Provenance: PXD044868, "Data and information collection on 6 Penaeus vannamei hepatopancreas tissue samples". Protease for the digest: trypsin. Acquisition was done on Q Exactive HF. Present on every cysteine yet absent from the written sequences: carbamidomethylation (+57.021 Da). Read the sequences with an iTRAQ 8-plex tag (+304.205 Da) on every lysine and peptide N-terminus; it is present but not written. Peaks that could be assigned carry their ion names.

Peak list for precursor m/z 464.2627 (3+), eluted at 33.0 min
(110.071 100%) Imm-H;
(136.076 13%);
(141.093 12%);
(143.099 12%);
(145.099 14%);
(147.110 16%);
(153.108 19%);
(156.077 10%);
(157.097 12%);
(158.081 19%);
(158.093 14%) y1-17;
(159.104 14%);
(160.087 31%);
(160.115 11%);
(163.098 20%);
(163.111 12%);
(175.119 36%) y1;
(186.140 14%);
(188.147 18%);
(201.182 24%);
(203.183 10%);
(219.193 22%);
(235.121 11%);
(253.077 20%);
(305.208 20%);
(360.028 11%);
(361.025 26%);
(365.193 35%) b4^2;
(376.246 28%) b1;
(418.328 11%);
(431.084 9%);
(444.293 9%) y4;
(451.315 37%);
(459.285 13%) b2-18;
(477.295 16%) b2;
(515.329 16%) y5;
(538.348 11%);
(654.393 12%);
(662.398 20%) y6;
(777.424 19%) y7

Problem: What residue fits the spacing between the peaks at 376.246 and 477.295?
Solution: Difference 101.049, in line with threonine (T) (residue mass 101.048).

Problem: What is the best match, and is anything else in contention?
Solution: ATHDFAGLVR
Estimated confidence: very high, 99%
Other contenders: n/a

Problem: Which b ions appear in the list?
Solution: b1, b2 and b4.

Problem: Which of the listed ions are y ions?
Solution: y1, y4, y5, y6 and y7.

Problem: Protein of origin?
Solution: GDP-mannose 4,6-dehydratase (C7M84_015328, A0A3R7M410), residues 325 to 334.

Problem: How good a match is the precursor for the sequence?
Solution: m/z calculated: 464.2630. Resulting error: -0.6 ppm.